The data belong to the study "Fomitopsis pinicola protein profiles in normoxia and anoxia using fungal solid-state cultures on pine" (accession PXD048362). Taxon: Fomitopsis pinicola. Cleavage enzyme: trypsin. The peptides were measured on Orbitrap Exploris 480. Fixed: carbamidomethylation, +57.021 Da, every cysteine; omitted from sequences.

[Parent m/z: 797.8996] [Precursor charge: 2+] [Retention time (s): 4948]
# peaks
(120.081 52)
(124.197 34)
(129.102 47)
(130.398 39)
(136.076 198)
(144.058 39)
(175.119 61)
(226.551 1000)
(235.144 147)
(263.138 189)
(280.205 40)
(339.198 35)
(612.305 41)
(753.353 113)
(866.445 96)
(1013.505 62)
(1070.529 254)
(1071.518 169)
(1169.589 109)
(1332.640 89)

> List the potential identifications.
VYYVGFIGTFSGER (prob. 99%)

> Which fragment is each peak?
120.081 [imm F] | 136.076 [imm Y] | 175.119 [y(1)] | 235.144 [a(2)] | 263.138 [b(2)] | 753.353 [y(7)] | 866.445 [y(8)] | 1013.505 [y(9)] | 1070.529 [y(10)] | 1169.589 [y(11)] | 1332.640 [y(12)]

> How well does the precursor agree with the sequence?
The calculated m/z comes out at 797.8986, for an error of +1.2 ppm.